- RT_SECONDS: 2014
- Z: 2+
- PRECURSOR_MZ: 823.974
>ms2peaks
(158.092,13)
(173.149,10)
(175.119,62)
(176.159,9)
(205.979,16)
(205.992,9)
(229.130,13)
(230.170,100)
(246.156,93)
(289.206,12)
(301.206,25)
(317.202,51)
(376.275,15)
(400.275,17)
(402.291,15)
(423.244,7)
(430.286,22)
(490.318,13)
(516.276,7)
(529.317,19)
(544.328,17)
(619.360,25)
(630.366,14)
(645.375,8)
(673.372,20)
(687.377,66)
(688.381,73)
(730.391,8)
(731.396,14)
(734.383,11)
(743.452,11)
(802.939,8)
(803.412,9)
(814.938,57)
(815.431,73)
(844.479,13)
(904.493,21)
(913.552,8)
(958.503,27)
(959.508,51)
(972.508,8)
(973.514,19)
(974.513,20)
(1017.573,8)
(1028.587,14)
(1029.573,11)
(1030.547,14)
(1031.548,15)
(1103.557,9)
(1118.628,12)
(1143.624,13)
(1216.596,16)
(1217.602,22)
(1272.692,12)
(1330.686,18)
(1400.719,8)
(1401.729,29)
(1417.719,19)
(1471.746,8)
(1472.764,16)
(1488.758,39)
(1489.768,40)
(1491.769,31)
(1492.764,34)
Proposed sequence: (+229.16)-AVETLGLDENK(+229.16) (90%)
Modified residues: a TMT 6/10/11-plex tag on the N-terminus and a TMT 6/10/11-plex tag on K11; Elemental formula: C66[13C]8H125N15[15N]2O24; Matched intensity: 21%; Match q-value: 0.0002; Neutral mass: 1645.933 Da
Marked peaks:
ion	m/z
y1	376.28
y2	490.32
y3	619.36
y4	734.38
y6	904.49
y7	1017.57
y8	1118.63
b1	301.21
b2	400.28
b3	529.32
b4	630.37
b5	743.45
b7	913.55
b8	1028.59
intact tag	230.17

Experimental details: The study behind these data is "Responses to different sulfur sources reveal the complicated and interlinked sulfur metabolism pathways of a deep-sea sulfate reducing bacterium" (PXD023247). Organism of origin: Oceanidesulfovibrio marinus. Sample details: run type: fraction series; strain: CS1; material: cells. The protease here was trypsin. These are HCD spectra acquired on Q Exactive Plus.